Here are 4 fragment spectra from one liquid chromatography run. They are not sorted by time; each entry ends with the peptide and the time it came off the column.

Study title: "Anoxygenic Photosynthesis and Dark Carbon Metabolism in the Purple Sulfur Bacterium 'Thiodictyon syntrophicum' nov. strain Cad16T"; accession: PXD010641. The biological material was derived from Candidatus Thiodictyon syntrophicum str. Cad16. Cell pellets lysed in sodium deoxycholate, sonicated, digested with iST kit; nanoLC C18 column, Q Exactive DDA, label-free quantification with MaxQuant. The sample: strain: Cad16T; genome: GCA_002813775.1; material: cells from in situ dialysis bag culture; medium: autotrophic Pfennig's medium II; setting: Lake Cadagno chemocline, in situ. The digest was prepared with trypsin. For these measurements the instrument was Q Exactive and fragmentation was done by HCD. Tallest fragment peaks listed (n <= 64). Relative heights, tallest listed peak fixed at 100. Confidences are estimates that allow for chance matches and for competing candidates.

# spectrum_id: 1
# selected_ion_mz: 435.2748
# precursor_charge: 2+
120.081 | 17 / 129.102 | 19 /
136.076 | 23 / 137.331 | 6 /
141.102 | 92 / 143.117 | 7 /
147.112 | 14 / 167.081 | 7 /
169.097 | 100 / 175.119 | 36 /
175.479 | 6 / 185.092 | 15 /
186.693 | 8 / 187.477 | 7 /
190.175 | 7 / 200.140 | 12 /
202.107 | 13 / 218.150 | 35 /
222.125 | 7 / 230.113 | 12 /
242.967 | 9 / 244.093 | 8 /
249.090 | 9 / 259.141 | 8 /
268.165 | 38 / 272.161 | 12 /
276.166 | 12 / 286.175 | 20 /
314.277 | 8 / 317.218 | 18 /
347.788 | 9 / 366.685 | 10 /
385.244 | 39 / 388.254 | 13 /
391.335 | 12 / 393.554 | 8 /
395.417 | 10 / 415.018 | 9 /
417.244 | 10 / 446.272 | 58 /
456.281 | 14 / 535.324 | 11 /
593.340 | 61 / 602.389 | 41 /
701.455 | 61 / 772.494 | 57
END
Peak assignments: 147.112 y1 | 218.150 y2 | 317.218 y3 | 388.254 y4 | 602.389 y6 | 701.455 y7 | 772.494 y8 | 169.097 b2 | 268.165 b3 | 129.102 y1-18 | 200.140 y2-18 | 535.324 b6-18 | 141.102 a2 | 272.161 int AVT | 286.175 int TIA | 385.244 int AVTI
Potential peptides:
1. PAVTIAVAK (confident)
Elution time: 33.6 minutes

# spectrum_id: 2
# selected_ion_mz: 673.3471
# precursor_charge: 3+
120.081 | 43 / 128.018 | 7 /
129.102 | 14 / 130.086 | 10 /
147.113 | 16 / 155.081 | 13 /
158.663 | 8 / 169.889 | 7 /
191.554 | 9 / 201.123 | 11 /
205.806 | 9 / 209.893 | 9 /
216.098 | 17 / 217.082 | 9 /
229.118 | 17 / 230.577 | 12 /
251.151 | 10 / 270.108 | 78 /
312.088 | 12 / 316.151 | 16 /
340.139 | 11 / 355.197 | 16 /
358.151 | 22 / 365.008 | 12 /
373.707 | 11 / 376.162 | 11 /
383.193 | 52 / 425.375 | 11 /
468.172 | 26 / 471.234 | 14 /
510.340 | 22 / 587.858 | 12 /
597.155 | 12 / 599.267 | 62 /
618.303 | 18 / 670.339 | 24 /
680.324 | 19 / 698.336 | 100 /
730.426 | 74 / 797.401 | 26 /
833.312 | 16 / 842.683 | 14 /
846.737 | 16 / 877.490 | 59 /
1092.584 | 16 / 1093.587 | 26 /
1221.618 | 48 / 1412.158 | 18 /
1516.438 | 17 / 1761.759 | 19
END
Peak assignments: 147.113 y1 | 510.340 y4 | 730.426 y6 | 877.490 y7 | 1092.584 y9 | 1221.618 y10 | 155.081 b2 | 270.108 b3 | 383.193 b4 | 599.267 b6 | 698.336 b7 | 797.401 b8 | 129.102 y1-18 | 130.086 y1-17 | 680.324 b7-18 | 355.197 a4 | 670.339 a7 | 201.123 int LS | 216.098 int SQ | 217.082 int SE | 229.118 int DL | 251.151 int HI | 316.151 int DLS | 358.151 int GYH | 471.234 int GYHI | 120.081 imm F
Potential peptides:
1. PGDLSEVVESQFGYHIIK (confident)
Elution time: 79.9 minutes

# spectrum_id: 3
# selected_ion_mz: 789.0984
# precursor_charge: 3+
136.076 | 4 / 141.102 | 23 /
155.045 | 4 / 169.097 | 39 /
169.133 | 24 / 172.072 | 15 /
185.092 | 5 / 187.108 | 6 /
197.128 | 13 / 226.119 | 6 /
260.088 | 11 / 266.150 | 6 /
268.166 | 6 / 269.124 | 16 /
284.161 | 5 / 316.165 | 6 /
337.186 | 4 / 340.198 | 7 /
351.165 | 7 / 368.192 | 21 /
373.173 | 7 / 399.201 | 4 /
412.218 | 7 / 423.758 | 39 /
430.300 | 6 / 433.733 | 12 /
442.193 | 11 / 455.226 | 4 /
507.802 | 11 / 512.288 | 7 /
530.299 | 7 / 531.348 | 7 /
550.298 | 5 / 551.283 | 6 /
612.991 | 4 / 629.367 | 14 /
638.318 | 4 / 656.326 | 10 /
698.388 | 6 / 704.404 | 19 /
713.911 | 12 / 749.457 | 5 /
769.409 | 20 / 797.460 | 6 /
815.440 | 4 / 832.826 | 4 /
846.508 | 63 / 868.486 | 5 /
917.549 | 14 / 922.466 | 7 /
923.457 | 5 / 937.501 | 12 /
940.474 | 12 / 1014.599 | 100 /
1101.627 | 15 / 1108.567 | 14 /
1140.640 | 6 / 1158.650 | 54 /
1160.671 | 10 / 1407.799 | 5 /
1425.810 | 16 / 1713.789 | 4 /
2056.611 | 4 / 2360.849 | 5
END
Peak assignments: 430.300 y4 | 531.348 y5 | 749.457 y7 | 846.508 y8 | 423.758 y8^2+ | 917.549 y9 | 1014.599 y10 | 507.802 y10^2+ | 1101.627 y11 | 1158.650 y12 | 629.367 y13^2+ | 1425.810 y15 | 172.072 b2 | 269.124 b3 | 368.192 b4 | 455.226 b5 | 940.474 b10 | 1108.567 b12 | 1140.640 y12-18 | 1407.799 y15-18 | 704.404 y15-18^2+ | 155.045 b2-17 | 351.165 b4-17 | 550.298 b6-18 | 551.283 b6-17 | 638.318 b7-17 | 922.466 b10-18 | 923.457 b10-17 | 340.198 a4 | 141.102 int PA-28 | 169.097 int PA | 169.133 int PV-28 | 185.092 int SP | 187.108 int VS | 197.128 int PV | 260.088 int SGD | 266.150 int PAP | 268.166 int PAV | 284.161 int PVS | 316.165 int PAF | 337.186 int PAPA | 373.173 int LSGD | 412.218 int PAVGS | 530.299 int PAFTL
Potential peptides:
1. GNPVSLSGDLPAVGSPAPAFTLVAK (confident)
Elution time: 90.7 minutes

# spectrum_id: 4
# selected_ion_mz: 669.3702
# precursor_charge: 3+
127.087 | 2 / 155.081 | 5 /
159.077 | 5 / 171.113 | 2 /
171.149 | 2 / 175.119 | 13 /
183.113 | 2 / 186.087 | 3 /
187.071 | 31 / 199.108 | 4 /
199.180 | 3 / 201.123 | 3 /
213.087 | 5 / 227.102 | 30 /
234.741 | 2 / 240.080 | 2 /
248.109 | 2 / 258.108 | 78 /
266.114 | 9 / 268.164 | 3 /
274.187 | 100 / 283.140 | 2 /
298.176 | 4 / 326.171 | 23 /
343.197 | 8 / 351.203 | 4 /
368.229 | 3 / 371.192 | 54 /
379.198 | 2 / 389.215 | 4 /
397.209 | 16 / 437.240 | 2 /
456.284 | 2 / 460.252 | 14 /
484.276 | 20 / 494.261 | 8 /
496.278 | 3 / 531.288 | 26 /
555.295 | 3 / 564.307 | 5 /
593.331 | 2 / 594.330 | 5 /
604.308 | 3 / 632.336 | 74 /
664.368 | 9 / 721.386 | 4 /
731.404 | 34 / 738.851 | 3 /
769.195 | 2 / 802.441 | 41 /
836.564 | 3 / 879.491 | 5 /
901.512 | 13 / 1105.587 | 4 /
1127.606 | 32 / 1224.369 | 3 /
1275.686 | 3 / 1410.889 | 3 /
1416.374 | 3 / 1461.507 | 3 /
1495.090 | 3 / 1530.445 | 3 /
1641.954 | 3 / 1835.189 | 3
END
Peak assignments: 175.119 y1 | 274.187 y2 | 389.215 y3 | 460.252 y4 | 531.288 y5 | 632.336 y6 | 731.404 y7 | 802.441 y8 | 901.512 y9 | 1127.606 y11 | 564.307 y11^2+ | 187.071 b2 | 258.108 b3 | 371.192 b4 | 484.276 b5 | 879.491 b9 | 1105.587 b11 | 1275.686 b13 | 594.330 b6-18 | 159.077 a2 | 343.197 a4 | 456.284 a5 | 127.087 int GP-28 | 155.081 int GP | 171.113 int VA | 183.113 int VT-18 | 186.087 int QG | 199.108 int PE-28 | 201.123 int VT | 227.102 int PE | 268.164 int GPL | 283.140 int QGP | 326.171 int PEV | 397.209 int PEVA | 437.240 int PLPE | 496.278 int PEVAV
Potential peptides:
1. DAALIQGPLPEVAVTAADVR (confident)
Elution time: 90.8 minutes